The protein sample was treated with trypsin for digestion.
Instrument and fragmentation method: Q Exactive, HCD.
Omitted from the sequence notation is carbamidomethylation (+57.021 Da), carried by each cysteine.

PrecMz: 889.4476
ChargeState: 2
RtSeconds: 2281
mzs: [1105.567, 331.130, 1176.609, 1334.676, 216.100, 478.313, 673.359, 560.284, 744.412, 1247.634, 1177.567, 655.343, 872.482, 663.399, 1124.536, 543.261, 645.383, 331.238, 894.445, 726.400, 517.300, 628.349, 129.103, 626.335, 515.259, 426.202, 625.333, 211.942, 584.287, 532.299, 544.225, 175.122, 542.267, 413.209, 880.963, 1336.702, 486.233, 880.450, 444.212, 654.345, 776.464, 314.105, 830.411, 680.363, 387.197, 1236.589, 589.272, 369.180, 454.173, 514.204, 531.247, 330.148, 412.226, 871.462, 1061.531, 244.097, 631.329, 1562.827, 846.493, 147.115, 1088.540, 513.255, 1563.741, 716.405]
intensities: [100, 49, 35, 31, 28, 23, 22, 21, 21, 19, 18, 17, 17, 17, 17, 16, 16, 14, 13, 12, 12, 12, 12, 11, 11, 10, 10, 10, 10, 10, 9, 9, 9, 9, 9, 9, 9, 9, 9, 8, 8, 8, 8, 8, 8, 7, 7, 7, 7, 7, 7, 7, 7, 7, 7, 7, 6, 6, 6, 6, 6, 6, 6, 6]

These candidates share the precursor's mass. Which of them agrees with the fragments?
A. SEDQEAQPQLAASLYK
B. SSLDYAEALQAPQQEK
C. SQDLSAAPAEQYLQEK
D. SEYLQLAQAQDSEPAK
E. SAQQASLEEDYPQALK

Answer: C
Matched b and y ions per candidate: 1 for A, 1 for B, 11 for C, 1 for D and 3 for E.

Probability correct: 99%
Interpreted peaks: 147.12 y1+, 517.30 y4+, 680.36 y5+, 1105.57 y9+, 1176.61 y10+, 1247.63 y11+, 1334.68 y12+, 216.10 b2+, 331.13 b3+, 444.21 b4+, 531.25 b5+, 129.10 y1-H2O+, 387.20 y3-NH3+, 1088.54 y9-NH3+, 314.11 b3-NH3+, 426.20 b4-H2O+, 880.45 parent-H2O++, 369.18 int(APAE), 589.27 int(PAEQY)